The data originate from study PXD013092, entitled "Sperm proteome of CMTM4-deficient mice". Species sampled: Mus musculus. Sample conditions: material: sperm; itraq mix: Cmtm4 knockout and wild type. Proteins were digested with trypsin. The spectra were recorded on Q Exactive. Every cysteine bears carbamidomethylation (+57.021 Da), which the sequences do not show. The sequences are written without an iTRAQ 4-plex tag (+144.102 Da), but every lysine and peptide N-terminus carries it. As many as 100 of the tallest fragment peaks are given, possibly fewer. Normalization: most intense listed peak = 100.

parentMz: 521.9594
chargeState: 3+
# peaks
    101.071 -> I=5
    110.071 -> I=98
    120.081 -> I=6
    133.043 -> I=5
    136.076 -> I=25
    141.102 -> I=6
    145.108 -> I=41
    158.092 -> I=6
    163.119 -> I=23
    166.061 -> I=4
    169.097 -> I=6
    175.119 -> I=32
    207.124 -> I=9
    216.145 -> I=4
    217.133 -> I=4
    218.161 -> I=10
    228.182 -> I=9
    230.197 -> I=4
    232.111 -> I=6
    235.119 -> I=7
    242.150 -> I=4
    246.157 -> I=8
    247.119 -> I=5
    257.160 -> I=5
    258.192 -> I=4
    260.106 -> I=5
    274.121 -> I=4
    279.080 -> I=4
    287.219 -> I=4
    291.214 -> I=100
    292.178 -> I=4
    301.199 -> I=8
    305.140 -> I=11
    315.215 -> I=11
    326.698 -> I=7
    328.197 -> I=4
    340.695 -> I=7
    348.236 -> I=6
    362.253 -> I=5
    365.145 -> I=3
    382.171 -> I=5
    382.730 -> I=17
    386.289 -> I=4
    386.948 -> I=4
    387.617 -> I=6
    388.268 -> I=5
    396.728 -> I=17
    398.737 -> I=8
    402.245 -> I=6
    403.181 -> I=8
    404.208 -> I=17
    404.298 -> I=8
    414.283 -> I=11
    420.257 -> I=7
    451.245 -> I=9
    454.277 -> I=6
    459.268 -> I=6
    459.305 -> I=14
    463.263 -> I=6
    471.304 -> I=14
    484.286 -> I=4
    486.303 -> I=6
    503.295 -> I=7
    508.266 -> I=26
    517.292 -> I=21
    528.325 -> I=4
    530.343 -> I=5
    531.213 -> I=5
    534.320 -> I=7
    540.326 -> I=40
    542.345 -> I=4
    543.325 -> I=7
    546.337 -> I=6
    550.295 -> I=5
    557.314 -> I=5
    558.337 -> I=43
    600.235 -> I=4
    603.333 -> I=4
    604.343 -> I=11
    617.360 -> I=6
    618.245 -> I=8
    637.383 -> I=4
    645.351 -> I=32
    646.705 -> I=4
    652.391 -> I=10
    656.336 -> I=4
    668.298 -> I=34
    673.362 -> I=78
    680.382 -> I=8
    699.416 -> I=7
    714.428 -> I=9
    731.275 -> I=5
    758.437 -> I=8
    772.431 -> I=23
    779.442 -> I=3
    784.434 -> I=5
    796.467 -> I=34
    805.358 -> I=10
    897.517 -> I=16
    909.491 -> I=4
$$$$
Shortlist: {"AVVGSPHVS(-h2o)TASAVR": "85%", "AVVGSPHVST(-h2o)ASAVR": "5%"}
The peaks do not settle the modification site.
Calculated monoisotopic mass: 1562.8651 Da; Precursor mass error: -5.6 ppm; Explained intensity: 38%; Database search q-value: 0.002; Taxon: Mus musculus; Order not fixed by the main ion series: A11-V14
Peak assignments for the first candidate:
  110.071 immonium H
  145.108 cleaved tag
  158.092 y(1)-NH3
  175.119 y(1)
  216.145 b(1)
  257.160 y(2)-NH3
  287.219 a(2)
  315.215 b(2)
  328.197 y(3)-NH3
  386.289 a(3)
  396.728 b(7)^2
  414.283 b(3)
  471.304 b(4)
  503.295 y(5)
  530.343 a(5)
  540.326 b(5)-H2O
  558.337 b(5)
  604.343 y(6)
  637.383 b(6)-H2O
  656.336 y(7)-NH3
  673.362 y(7)
  772.431 y(8)
  909.491 y(9)